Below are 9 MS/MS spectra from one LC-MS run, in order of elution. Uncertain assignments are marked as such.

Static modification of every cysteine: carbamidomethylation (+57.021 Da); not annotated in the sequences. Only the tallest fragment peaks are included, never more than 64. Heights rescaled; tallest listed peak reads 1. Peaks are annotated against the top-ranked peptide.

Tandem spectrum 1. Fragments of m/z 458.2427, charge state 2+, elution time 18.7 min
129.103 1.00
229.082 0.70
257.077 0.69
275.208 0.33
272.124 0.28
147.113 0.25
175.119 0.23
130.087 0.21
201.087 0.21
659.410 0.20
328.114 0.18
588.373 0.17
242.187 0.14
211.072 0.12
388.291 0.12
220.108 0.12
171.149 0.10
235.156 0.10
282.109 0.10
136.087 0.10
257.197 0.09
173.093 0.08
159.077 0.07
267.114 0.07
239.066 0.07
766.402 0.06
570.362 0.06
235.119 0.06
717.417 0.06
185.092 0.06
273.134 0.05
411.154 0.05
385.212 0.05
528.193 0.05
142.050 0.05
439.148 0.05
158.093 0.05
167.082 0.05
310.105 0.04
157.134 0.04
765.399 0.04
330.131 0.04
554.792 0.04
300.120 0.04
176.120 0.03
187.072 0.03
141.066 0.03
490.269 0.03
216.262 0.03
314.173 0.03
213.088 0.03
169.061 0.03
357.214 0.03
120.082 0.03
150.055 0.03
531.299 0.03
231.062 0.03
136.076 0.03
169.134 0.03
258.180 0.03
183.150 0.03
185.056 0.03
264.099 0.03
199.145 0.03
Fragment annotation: 147.11 = y1 | 388.29 = y3 | 201.09 = b2 | 528.19 = b5 | 129.10 = y1-H2O | 130.09 = y1-NH3 | 242.19 = y2-H2O | 385.21 = y7-NH3++ | 173.09 = a2
Interpretation: EADPDKLK
Confidence: 75%
Could also be: EADPDLKK (confidence 5%)
Observed mass: 914.471 Da

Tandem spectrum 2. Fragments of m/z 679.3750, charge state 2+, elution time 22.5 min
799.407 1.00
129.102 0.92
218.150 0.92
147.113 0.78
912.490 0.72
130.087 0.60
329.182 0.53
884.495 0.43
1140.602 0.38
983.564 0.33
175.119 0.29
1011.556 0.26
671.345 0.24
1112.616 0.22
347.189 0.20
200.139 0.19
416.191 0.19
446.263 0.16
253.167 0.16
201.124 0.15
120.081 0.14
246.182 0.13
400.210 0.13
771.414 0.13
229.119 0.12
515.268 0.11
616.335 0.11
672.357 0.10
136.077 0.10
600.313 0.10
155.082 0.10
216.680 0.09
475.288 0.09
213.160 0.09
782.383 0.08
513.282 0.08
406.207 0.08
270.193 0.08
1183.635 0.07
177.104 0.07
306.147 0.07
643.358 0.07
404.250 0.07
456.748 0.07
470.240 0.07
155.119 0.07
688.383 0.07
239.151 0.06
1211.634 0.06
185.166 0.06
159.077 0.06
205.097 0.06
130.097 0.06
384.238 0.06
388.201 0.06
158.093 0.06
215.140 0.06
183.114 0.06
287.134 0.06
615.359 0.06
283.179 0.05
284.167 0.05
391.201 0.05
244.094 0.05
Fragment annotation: 147.11 = y1 | 218.15 = y2 | 347.19 = y3 | 446.26 = y4 | 270.19 = b2 | 384.24 = b3 | 513.28 = b4 | 600.31 = b5 | 671.35 = b6 | 799.41 = b7 | 400.21 = b7++ | 912.49 = b8 | 456.75 = b8++ | 1011.56 = b9 | 1140.60 = b10 | 1211.63 = b11 | 129.10 = y1-H2O | 130.09 = y1-NH3 | 200.14 = y2-H2O | 201.12 = y2-NH3 | 329.18 = y3-H2O | 253.17 = b2-NH3 | 782.38 = b7-NH3 | 391.20 = b7-H2O++ | 643.36 = a6 | 771.41 = a7 | 884.50 = a8 | 983.56 = a9 | 159.08 = internal SA | 185.17 = internal LV-CO | 213.16 = internal LV | 229.12 = internal VE | 244.09 = internal NE | 287.13 = internal SAQ
Interpretation: LRNESAQLVEAK
Confidence: 99%
Could also be: n/a
Calculated mass: 1356.7361 Da
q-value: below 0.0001
Observed mass: 1356.735 Da

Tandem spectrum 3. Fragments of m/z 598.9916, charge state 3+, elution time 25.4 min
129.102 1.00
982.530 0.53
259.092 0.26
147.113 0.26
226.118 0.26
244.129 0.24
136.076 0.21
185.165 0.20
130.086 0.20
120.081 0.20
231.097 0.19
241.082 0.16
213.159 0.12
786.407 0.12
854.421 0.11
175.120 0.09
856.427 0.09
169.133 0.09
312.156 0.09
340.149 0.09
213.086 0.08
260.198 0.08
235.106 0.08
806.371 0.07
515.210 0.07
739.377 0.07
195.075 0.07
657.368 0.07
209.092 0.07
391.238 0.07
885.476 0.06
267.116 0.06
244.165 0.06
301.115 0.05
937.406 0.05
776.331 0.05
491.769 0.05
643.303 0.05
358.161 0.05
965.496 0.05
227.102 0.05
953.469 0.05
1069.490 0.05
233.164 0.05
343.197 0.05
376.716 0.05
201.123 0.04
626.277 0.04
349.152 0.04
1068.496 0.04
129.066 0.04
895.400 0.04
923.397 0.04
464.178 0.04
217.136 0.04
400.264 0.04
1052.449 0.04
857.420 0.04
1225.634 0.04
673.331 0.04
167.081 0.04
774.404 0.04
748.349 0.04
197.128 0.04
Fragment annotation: 147.11 = y1 | 244.17 = y2 | 400.26 = y3 | 657.37 = y5 | 786.41 = y6 | 885.48 = y7 | 982.53 = y8 | 491.77 = y8++ | 259.09 = b2 | 358.16 = b3 | 129.10 = y1-H2O | 130.09 = y1-NH3 | 965.50 = y8-NH3 | 241.08 = b2-H2O | 340.15 = b3-H2O | 231.10 = a2
Interpretation: EEVLVDKPVEQERPK
Confidence: 99%
Could also be: n/a
Calculated mass: 1793.9523 Da
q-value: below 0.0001
Observed mass: 1793.953 Da
Apparently also in the isolation window: KDVDNAYMIK (2+, m/z 598.80): 244.13 = b2 | 260.20 = y2 | 343.20 = b3 | 391.24 = y3 | 643.30 = b6 | 739.38 = y6 | 806.37 = b7 | 937.41 = b8 | 953.47 = y8 | 1068.50 = y9

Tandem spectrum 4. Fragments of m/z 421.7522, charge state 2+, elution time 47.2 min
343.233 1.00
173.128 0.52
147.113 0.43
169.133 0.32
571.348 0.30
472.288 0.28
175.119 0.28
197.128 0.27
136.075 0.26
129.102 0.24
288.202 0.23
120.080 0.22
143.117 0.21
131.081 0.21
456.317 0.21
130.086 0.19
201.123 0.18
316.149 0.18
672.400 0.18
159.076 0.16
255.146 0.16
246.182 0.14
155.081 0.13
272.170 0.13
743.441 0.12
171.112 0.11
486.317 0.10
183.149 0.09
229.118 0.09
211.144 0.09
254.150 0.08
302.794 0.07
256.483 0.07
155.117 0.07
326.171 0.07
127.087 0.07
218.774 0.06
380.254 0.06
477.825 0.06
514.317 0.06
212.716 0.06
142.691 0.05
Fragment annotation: 147.11 = y1 | 246.18 = y2 | 343.23 = y3 | 456.32 = y4 | 571.35 = y5 | 159.08 = b2 | 129.10 = y1-H2O | 130.09 = y1-NH3 | 254.15 = b3-H2O | 131.08 = a2 | 316.15 = internal SLD | 326.17 = internal DIP
Interpretation: ASLDIPVK
Confidence: 99%
Could also be: n/a
Calculated mass: 841.4909 Da
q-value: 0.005
Observed mass: 841.490 Da

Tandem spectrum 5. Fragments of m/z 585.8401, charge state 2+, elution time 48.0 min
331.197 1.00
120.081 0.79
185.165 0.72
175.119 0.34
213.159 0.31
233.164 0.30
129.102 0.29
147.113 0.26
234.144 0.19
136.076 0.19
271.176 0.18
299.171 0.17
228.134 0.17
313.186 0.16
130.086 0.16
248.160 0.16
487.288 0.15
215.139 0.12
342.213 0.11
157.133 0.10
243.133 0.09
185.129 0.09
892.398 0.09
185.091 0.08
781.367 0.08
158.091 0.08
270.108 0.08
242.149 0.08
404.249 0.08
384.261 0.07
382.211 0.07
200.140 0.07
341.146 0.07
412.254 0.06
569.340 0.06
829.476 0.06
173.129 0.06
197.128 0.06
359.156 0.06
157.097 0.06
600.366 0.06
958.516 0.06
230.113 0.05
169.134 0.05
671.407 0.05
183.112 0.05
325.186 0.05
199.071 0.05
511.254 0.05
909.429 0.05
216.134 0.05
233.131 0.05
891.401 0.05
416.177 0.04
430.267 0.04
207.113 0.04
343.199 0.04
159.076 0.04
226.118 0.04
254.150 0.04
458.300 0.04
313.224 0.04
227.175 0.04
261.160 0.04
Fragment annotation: 147.11 = y1 | 234.14 = y2 | 331.20 = y3 | 430.27 = y4 | 487.29 = y5 | 600.37 = y6 | 671.41 = y7 | 829.48 = y9 | 958.52 = y10 | 213.16 = b2 | 129.10 = y1-H2O | 130.09 = y1-NH3 | 216.13 = y2-H2O | 313.19 = y3-H2O | 412.25 = y4-H2O | 185.17 = a2 | 230.11 = internal SAA | 242.15 = internal AIG | 254.15 = internal GVP | 343.20 = internal SAAI | 359.16 = internal ESAA
Interpretation: VLESAAIGVPSK
Confidence: 99%
Could also be: n/a
Calculated mass: 1169.6656 Da
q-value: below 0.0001
Observed mass: 1169.666 Da

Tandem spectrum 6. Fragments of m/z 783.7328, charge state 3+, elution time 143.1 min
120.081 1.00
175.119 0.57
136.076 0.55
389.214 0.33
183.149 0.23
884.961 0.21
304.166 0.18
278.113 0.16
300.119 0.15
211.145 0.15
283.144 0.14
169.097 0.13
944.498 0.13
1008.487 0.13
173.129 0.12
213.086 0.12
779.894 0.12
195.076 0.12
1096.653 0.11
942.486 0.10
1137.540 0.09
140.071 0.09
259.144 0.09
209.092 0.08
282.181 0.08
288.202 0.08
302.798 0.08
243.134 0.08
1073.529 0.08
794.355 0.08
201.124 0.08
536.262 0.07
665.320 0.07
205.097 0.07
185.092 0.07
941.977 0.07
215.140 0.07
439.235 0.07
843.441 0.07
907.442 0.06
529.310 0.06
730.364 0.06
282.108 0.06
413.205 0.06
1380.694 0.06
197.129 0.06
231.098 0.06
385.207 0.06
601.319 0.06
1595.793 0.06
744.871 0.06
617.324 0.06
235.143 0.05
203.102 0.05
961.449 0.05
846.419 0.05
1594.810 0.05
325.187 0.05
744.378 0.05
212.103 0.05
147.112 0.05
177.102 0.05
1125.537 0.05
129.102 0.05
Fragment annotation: 175.12 = y1 | 389.21 = y3 | 617.32 = y5 | 744.38 = y13++ | 779.89 = y14++ | 884.96 = y16++ | 941.98 = y17++ | 304.17 = b3 | 129.10 = a2 | 177.10 = internal GF-CO | 183.15 = internal PL-CO | 205.10 = internal GF | 211.15 = internal PL | 212.10 = internal NP | 215.14 = internal EL-CO | 243.13 = internal EL | 278.11 = internal YN | 282.18 = internal PLA | 325.19 = internal NPL | 120.08 = imm. F | 136.08 = imm. Y | 942.49 = y17++ isotope
Interpretation: VGFYNPLATGNAEELRLDVDR
Confidence: 90%
Could also be: n/a
Calculated mass: 2348.1761 Da
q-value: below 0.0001
Observed mass: 2348.177 Da
Apparently also in the isolation window: ETSLETLEEM[Oxidation]LEK (2+, m/z 784.37): 147.11 = y1 | 231.10 = b2 | 665.32 = y5 | 794.36 = y6 | 907.44 = y7 | 1008.49 = y8

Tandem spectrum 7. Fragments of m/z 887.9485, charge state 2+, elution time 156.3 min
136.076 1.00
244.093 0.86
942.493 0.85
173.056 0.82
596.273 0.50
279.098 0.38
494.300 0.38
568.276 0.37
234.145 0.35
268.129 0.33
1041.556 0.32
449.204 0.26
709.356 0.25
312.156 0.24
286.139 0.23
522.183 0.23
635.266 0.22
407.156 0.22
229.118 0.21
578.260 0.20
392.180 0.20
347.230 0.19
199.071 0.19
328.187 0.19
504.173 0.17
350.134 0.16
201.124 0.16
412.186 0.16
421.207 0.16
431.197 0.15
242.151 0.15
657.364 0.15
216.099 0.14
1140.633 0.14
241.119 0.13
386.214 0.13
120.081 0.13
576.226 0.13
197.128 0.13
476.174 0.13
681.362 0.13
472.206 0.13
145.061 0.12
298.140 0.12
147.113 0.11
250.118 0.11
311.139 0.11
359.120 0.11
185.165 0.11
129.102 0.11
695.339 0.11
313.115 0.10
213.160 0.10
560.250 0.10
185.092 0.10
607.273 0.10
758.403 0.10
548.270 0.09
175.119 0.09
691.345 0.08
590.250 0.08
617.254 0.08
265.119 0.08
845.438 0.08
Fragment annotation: 147.11 = y1 | 234.15 = y2 | 347.23 = y3 | 494.30 = y4 | 657.36 = y5 | 758.40 = y6 | 845.44 = y7 | 942.49 = y8 | 1041.56 = y9 | 1140.63 = y10 | 173.06 = b2 | 244.09 = b3 | 407.16 = b4 | 522.18 = b5 | 635.27 = b6 | 129.10 = y1-H2O | 504.17 = b5-H2O | 617.25 = b6-H2O | 145.06 = a2 | 216.10 = a3 | 607.27 = a6 | 185.09 = internal PS | 185.17 = internal LV-CO | 197.13 = internal VP | 201.12 = internal IS | 213.16 = internal LV | 229.12 = internal DL | 265.12 = internal TY | 268.13 = internal PST-H2O | 279.10 = internal YD | 286.14 = internal PST | 311.14 = internal YF | 328.19 = internal DLV | 350.13 = internal AYD | 392.18 = internal YDL | 412.19 = internal TYF | 449.20 = internal PSTY | 596.27 = internal PSTYF | 709.36 = internal PSTYFI | 120.08 = imm. F | 136.08 = imm. Y
Interpretation: DGAYDLVVPSTYFISK
Confidence: 99%
Could also be: n/a
Calculated mass: 1773.8825 Da
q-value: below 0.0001
Observed mass: 1773.882 Da

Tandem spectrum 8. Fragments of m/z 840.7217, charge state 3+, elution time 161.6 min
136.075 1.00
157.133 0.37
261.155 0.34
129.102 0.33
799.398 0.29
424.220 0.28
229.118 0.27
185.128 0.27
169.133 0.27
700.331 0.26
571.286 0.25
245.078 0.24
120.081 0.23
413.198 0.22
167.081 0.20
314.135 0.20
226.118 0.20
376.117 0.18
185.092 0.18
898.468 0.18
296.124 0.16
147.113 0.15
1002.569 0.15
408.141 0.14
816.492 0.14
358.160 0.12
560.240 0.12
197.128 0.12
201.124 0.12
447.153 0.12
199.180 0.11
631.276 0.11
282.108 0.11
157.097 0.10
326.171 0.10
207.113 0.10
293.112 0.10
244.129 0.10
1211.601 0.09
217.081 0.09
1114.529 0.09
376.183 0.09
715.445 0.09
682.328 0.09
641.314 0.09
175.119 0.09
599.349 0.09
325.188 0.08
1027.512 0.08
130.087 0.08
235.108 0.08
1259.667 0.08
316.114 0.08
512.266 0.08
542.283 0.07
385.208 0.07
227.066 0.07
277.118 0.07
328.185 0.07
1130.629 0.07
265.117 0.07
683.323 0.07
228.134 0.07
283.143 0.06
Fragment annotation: 147.11 = y1 | 261.16 = y2 | 424.22 = y3 | 571.29 = y4 | 700.33 = y5 | 799.40 = y6 | 898.47 = y7 | 1027.51 = y8 | 1211.60 = y10 | 185.13 = b2 | 542.28 = b5 | 129.10 = y1-H2O | 130.09 = y1-NH3 | 244.13 = y2-NH3 | 157.13 = a2 | 157.10 = internal PS-CO | 167.08 = internal PS-H2O | 185.09 = internal PS | 201.12 = internal ID-CO | 207.11 = internal AY-CO | 217.08 = internal SE | 227.07 = internal DE-H2O | 229.12 = internal ID | 235.11 = internal AY | 245.08 = internal DE | 265.12 = internal YE-CO | 277.12 = internal EF | 293.11 = internal YE | 296.12 = internal PSE-H2O | 314.14 = internal PSE | 328.19 = internal EVV | 358.16 = internal IDE | 376.12 = internal DEM | 408.14 = internal YED | 447.15 = internal DEMA | 641.31 = internal PSEVVE | 120.08 = imm. F | 136.08 = imm. Y
Interpretation: ALIDEMASAYEDPSEVVEFYNK
Confidence: 99%
Could also be: n/a
Calculated mass: 2519.1414 Da
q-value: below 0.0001
Observed mass: 2519.143 Da
Apparently also in the isolation window: LLPVEQWTGIIAVSR (2+, m/z 841.49): 175.12 = y1 | 715.45 = y7 | 816.49 = y8 | 1002.57 = y9 | 1130.63 = y10

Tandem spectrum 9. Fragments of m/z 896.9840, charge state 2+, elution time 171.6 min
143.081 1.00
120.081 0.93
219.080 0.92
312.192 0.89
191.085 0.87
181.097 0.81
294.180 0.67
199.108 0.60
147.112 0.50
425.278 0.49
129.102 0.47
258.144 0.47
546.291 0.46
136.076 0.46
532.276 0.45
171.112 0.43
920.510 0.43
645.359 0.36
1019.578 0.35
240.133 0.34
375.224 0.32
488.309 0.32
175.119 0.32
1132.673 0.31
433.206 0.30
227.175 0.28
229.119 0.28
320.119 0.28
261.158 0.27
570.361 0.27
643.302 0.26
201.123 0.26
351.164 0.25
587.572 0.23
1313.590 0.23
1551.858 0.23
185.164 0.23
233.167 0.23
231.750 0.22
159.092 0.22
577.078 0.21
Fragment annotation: 147.11 = y1 | 375.22 = y3 | 488.31 = y4 | 920.51 = y8 | 1019.58 = y9 | 1132.67 = y10 | 219.08 = b2 | 129.10 = y1-H2O | 258.14 = y2-H2O | 643.30 = b6-H2O | 191.09 = a2 | 294.18 = internal PTL-H2O | 312.19 = internal PTL | 425.28 = internal PTLL | 433.21 = internal GDFI | 120.08 = imm. F
Interpretation: SMMPTLLVGDFILVEK
Confidence: 90%
Could also be: n/a
Calculated mass: 1791.9515 Da
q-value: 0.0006
Observed mass: 1791.953 Da

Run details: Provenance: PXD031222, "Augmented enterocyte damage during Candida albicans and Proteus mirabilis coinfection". Species in the dataset: Candida albicans and Proteus mirabilis HI4320. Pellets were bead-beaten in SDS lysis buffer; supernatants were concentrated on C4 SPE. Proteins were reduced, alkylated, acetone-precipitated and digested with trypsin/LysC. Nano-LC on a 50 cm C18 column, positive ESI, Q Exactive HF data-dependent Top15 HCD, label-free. The sample: strain: HI4320; medium: KBM cell culture medium; treatment: none (unconditioned medium); time: 5 h. Enzyme: trypsin. Recorded on Q Exactive HF.